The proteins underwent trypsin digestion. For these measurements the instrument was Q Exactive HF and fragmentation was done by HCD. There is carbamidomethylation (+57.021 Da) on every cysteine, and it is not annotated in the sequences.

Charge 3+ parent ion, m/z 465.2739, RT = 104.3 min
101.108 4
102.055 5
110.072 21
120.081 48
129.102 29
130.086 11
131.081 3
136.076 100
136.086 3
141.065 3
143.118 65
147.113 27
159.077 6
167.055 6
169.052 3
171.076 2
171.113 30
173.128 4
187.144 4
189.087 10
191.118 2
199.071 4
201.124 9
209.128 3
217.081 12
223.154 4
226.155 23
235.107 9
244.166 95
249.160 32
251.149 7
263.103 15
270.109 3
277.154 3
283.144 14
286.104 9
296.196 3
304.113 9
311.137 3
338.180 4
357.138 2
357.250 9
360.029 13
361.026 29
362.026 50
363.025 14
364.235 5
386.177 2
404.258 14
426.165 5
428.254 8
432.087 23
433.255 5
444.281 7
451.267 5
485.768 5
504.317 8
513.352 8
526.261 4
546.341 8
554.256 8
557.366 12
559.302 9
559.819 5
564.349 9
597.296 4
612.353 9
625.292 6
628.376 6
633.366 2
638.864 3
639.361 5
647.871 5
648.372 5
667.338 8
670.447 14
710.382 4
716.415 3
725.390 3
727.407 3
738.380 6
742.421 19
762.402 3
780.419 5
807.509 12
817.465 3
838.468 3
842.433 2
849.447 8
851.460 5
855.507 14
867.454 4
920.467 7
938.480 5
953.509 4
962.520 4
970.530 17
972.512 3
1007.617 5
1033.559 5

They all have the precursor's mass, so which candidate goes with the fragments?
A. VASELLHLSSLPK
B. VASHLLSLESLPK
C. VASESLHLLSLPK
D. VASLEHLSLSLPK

Candidate C: VASESLHLLSLPK. b and y ion matches: 9 for A, 7 for B, 13 for C and 8 for D.

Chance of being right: 0.99
Assigned peaks:
m/z 101.108: immonium K
m/z 102.055: immonium E
m/z 110.072: immonium H
m/z 129.102: y1-18
m/z 130.086: y1-17
m/z 143.118: a2
m/z 147.113: y1
m/z 171.113: b2
m/z 226.155: y2-18
m/z 244.166: y2
m/z 286.104: SES-18 internal
m/z 304.113: SES internal
m/z 338.180: SLH internal
m/z 357.250: y3
m/z 364.235: LHL internal
m/z 404.258: y7^2
m/z 444.281: y4
m/z 451.267: SLHL internal
m/z 504.317: y9^2
m/z 557.366: y5
m/z 612.353: y11^2
m/z 638.864: y12-18^2
m/z 639.361: y12-17^2
m/z 647.871: y12^2
m/z 648.372: y12^2+i
m/z 670.447: y6
m/z 807.509: y7
m/z 1007.617: y9
Likely co-fragmented peptide: LYFDLNDRPLK (3+), giving b2 277.154, y4 513.352, y5 628.376, y6 742.421, y7 855.507, y8 970.530